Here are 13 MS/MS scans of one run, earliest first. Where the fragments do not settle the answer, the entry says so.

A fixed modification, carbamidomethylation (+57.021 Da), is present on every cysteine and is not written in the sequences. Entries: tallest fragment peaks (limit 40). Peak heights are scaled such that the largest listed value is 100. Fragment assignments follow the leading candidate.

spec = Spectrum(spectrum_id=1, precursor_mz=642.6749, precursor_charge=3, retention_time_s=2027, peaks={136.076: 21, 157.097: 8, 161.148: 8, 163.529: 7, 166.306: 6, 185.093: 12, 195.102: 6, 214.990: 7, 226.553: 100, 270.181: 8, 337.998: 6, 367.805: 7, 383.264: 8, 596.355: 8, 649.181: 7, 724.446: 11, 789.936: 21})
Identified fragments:
* 724.446 = y6
* 789.936 = y14^2
* 185.093 = b2 +SP
* 157.097 = a2
* 136.076 = imm. Y
Top hit: SPYPSDKAENLPNRIPK
Reliability: 0.60
Measured neutral mass: 1925.003 Da

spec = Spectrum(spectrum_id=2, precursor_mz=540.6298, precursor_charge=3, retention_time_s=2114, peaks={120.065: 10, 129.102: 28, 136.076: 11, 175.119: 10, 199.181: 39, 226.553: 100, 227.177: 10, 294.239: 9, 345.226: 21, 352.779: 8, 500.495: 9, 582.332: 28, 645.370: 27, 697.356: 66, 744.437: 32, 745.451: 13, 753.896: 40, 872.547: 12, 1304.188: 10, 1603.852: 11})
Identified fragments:
* 175.119 = y1 +R
* 345.226 = y3 +GI
* 645.370 = y6 +GKD
* 744.437 = y7 +V
* 582.332 = y11^2
* 697.356 = y13^2 +DD
* 753.896 = y14^2 +L
* 227.177 = b2 +IL
* 199.181 = a2
* 136.076 = imm. Y
Top hit: ILDDAGYKVGKDGIR
Reliability: 0.99
Modifications: none | Elemental formula: C71H118N20O23 | Calculated mass: 1618.8679 Da | Cleavages seen: 7 of 14 | Protein match: ABC-type dipeptide transport system, periplasmic component (Ferpe_0409, H9UAK6) | Measured neutral mass: 1618.868 Da | Order not fixed by the main ion series: A5-K8, G10-D12, G13-I14

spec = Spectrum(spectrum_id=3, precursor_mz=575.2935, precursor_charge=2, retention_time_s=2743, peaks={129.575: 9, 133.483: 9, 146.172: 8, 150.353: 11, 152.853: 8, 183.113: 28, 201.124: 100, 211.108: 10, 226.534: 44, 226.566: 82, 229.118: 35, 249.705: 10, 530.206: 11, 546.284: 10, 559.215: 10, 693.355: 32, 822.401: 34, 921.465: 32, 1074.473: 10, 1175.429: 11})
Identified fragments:
* 546.284 = y5
* 693.355 = y6 +F
* 822.401 = y7 +E
* 921.465 = y8 +V
* 229.118 = b2 +EV
* 211.108 = b2-18
* 201.124 = a2
Top hit: EVVEFDNAVK
Reliability: 0.90
Modifications: none | Elemental formula: C51H80N12O18 | Calculated mass: 1148.5714 Da | Cleavages seen: 4 of 9 | Protein match: Alkaline phosphatase (Ferpe_2003, H9UEV8) | Measured neutral mass: 1148.572 Da | Order not fixed by the main ion series: E1-V2, D6-K10

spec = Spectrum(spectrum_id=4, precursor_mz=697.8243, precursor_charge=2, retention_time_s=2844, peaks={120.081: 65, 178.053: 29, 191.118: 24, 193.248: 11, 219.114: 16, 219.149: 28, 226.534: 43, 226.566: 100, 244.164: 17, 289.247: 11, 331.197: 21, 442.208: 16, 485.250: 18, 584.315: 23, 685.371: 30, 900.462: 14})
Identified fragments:
* 244.164 = y2 +PK
* 331.197 = y3 +S
* 685.371 = y6 +PWA
* 900.462 = y8 +TN
* 219.114 = b2 +FA
* 191.118 = a2
* 442.208 = int PWAS
* 120.081 = imm. F
Top hit: FAEM(+15.99)TNPWASPK
Reliability: 0.90
Modifications: oxidation on M4 | Elemental formula: C63H91N15O19S | Calculated mass: 1393.6336 Da | Cleavages seen: 5 of 11 | Measured neutral mass: 1393.634 Da | Order not fixed by the main ion series: F1-A2, E3-M4, T5-N6, P7-A9, P11-K12

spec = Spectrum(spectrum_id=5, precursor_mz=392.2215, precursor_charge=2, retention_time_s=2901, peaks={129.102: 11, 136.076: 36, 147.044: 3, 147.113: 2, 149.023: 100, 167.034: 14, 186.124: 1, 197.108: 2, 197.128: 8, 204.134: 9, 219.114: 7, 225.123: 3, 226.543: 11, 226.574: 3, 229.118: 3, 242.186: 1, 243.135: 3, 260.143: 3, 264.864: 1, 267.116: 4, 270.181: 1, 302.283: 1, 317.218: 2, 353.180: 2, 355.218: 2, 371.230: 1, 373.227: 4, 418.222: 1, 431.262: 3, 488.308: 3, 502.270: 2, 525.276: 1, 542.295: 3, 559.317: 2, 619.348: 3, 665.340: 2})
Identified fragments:
* 147.113 = y1 +K
* 204.134 = y2 +G
* 317.218 = y3 +I
* 431.262 = y4 +N
* 559.317 = y5 +Q
* 225.123 = b2 +(-17.03)-QL
* 353.180 = b3 +Q
* 129.102 = y1-18
* 186.124 = y2-18
* 542.295 = y5-17
* 197.128 = a2
Top hit: (-17.03)-QLQNIGK
Reliability: 0.90
Modifications: cyclisation to pyroglutamate on the N-terminus | Elemental formula: C34H58N10O11 | Calculated mass: 782.4287 Da | Cleavages seen: 5 of 6 | Protein match: GLUG motif-containing protein (Ferpe_1998, H9UEV3) | Measured neutral mass: 782.428 Da | Order not fixed by the main ion series: Q1-L2

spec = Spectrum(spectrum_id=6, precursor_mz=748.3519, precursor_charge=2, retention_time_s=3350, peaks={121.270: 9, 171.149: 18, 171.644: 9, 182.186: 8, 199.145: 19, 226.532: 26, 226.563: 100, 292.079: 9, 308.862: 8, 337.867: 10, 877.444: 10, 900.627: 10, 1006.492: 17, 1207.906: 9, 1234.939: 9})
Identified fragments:
* 877.444 = y7
* 1006.492 = y8 +E
* 199.145 = b2 +VV
* 171.149 = a2
Top hit: VVMCEIDEM(+15.99)VVR
Reliability: 0.90
Modifications: oxidation on M9 | Elemental formula: C61H106N16O21S3 | Calculated mass: 1494.6881 Da | Cleavages seen: 3 of 11 | Protein match: Polyamine aminopropyltransferase (speE, H9UE58) | Measured neutral mass: 1494.689 Da | Order not fixed by the main ion series: M3-C4, I6-R12

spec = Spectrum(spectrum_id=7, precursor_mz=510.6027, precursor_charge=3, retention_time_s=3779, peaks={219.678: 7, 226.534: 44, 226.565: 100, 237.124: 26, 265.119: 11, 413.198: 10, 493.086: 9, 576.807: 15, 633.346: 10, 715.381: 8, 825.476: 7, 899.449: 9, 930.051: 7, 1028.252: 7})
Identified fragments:
* 899.449 = y7
* 576.807 = y9^2 +PR
* 633.346 = y10^2 +I
* 265.119 = b2 +TY
* 237.124 = a2
Top hit: TYIPRPSMYVFR
Reliability: 0.90
Modifications: none | Elemental formula: C72H108N18O17S | Calculated mass: 1528.7861 Da | Cleavages seen: 3 of 11 | Protein match: Beta-glucosidase/6-phospho-beta-glucosidase/beta-galactosidase (Ferpe_1843, H9UEF1) | Measured neutral mass: 1528.786 Da | Order not fixed by the main ion series: T1-Y2, P4-R5, P6-R12

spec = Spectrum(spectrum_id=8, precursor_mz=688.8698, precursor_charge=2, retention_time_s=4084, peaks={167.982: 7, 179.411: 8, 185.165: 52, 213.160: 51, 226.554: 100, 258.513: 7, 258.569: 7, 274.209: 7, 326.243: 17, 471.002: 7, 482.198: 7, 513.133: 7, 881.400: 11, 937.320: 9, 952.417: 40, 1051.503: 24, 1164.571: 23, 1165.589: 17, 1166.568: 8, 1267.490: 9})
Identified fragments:
* 881.400 = y6
* 952.417 = y7 +A
* 1051.503 = y8 +V
* 1164.571 = y9 +L
* 213.160 = b2 +VI
* 326.243 = b3 +L
* 185.165 = a2
Top hit: VILVANENYWR
Reliability: 0.90
Modifications: none | Elemental formula: C64H97N17O17 | Calculated mass: 1375.7248 Da | Cleavages seen: 4 of 10 | Protein match: ABC-type dipeptide transport system, periplasmic component (Ferpe_0304, H9UAA2) | Measured neutral mass: 1375.725 Da | Order not fixed by the main ion series: V1-I2, N6-R11

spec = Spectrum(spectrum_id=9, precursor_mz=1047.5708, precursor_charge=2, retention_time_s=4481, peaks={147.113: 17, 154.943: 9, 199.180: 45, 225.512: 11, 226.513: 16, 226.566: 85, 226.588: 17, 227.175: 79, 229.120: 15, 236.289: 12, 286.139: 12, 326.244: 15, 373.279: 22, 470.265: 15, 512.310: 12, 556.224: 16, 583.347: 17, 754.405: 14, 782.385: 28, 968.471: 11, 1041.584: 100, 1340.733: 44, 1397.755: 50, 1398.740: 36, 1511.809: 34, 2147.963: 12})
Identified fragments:
* 147.113 = y1 +K
* 373.279 = y3 +LI
* 1041.584 = y9
* 1340.733 = y12 +PTT
* 1397.755 = y13 +G
* 1511.809 = y14 +N
* 227.175 = b2 +II
* 326.244 = b3 +V
* 512.310 = b5 +EG
* 583.347 = b6 +A
* 754.405 = b8 +NG
* 199.180 = a2
* 229.120 = int VE
* 286.139 = int VEG
* 556.224 = int PEAEE
Top hit: IIVEGANGPTTPEAEEILIK
Reliability: 0.90
Modifications: none | Elemental formula: C93H156N22O32 | Calculated mass: 2093.1256 Da | Cleavages seen: 9 of 19 | Protein match: Glutamate dehydrogenase (Ferpe_1357, H9UD41) | Measured neutral mass: 2093.127 Da | Order not fixed by the main ion series: E4-G5, P9-T11, P12-I17

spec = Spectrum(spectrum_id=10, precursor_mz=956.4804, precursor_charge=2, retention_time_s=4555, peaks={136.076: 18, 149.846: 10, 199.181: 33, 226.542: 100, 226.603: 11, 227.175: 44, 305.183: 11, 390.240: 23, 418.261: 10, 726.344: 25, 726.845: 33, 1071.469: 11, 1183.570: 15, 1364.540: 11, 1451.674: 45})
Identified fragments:
* 305.183 = y3 +SAK
* 418.261 = y4 +L
* 1183.570 = y10
* 1451.674 = y13 +PGN
* 726.344 = y13^2
* 227.175 = b2 +II
* 390.240 = b3 +Y
* 199.181 = a2
* 136.076 = imm. Y
* 726.845 = y13^2 13C
Top hit: IIYAPGNLCEAYELSAK
Reliability: 0.90
Modifications: only the fixed ones | Elemental formula: C86H134N20O27S | Calculated mass: 1910.9448 Da | Cleavages seen: 6 of 16 | Protein match: 2-oxoacid:acceptor oxidoreductase, alpha subunit (Ferpe_0301, H9UA99) | Measured neutral mass: 1910.946 Da | Order not fixed by the main ion series: P5-N7, L8-E13, S15-K17

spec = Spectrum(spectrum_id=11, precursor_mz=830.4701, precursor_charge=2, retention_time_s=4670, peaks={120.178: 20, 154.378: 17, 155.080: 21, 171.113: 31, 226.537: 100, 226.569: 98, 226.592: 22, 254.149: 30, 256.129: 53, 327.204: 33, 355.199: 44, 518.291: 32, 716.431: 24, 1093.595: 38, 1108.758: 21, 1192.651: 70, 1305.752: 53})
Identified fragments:
* 518.291 = y5
* 716.431 = y7 +VV
* 1093.595 = y10 +DYV
* 1192.651 = y11 +V
* 1305.752 = y12 +L
* 256.129 = b3 +TPG
* 355.199 = b4 +V
* 171.113 = a2
* 327.204 = a4
* 155.080 = int PG
* 254.149 = int PGV
Top hit: TPGVLVDYVVVSQGVK
Reliability: 0.70
Alternatives: TPGVIVDYVVVSQGVK [0.20]
Leucine and isoleucine cannot be told apart here.
Measured neutral mass: 1658.926 Da

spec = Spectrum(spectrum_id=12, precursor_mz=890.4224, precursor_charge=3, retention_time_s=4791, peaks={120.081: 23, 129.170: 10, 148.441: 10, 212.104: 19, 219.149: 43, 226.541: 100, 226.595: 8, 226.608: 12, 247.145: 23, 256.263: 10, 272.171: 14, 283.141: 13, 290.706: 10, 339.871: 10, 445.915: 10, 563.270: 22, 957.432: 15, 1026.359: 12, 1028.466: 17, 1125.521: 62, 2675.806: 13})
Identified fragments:
* 957.432 = y9
* 1028.466 = y10 +A
* 1125.521 = y11 +P
* 563.270 = y11^2
* 247.145 = b2 +FV
* 219.149 = a2
* 212.104 = int PN
* 283.141 = int PNA
* 120.081 = imm. F
Top hit: FVVDGKDWVTDPNAPAYVDDGFGGK
Reliability: 0.60
Measured neutral mass: 2668.245 Da

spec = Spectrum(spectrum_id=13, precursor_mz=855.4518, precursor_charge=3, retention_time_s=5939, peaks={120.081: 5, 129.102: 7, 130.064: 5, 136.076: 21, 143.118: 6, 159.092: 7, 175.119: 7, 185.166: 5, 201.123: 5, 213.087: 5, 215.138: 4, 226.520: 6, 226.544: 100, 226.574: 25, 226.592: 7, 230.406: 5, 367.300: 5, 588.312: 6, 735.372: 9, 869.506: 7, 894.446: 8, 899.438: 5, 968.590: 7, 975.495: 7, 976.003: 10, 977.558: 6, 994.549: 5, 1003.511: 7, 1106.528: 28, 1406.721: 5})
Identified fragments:
* 175.119 = y1 +R
* 894.446 = y7
* 1106.528 = y9 +PD
* 201.123 = b2 +SL
* 869.506 = b8
* 120.081 = imm. F
* 159.092 = imm. W
Top hit: SLKQIGIEVITEFPDFTVWADR
Reliability: 0.90
Modifications: none | Elemental formula: C119H182N28O35 | Calculated mass: 2563.3322 Da | Cleavages seen: 5 of 21 | Protein match: ABC-type dipeptide transport system, periplasmic component (Ferpe_0409, H9UAK6) | Measured neutral mass: 2563.334 Da | Order not fixed by the main ion series: S1-L2, K3-E8, V9-F13, P14-D15, F16-D21

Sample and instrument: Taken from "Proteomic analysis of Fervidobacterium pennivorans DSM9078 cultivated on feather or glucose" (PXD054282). Organism(s): Fervidobacterium pennivorans DSM 9078. The sample: strain: DSM 9078; genome: CP003260. Protein digestion was performed with trypsin. The instrument was Orbitrap Exploris 480.